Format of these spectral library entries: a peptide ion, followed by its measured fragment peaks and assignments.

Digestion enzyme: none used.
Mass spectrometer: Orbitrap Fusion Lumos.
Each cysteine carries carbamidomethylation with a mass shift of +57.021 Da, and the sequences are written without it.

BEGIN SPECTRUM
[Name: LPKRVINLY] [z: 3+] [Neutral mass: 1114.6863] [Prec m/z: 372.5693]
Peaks
939.574	36
906.620	309
889.593	114
821.533	984 (b7)
804.507	308 (b7-NH3)
793.539	644 (a7)
776.513	369
760.517	63
745.418	45
745.342	39
724.480	129
719.418	26
717.476	86
708.448	812 (internal-PKRVIN)
707.490	44 (b6)
696.487	63
691.422	502
689.481	79 (b6-H2O)
680.451	168
679.501	154
663.428	196
647.433	66
611.391	129
594.413	175 (b5)
594.367	59
592.355	75
588.978	168
586.988	70
578.339	66
576.394	39 (b5-H2O)
566.412	248 (a5)
566.370	54
529.309	46
495.337	37 (b4)
437.027	100
435.035	40
427.301	38
401.006	343
399.014	160
385.255	52
382.256	33 (internal-PKR)
355.230	65
302.699	37
292.997	36
257.101	39
246.133	42
243.155	32
217.021	28
216.122	29
200.139	48
199.010	97
197.128	60
183.149	28 (a2)
182.081	396 (y1)
165.054	455
147.065	50
147.044	70
136.075	999 (imm Y)
132.102	42
129.102	35
123.044	87
120.080	107
119.049	107
110.072	33
END SPECTRUM
Reliability: almost certain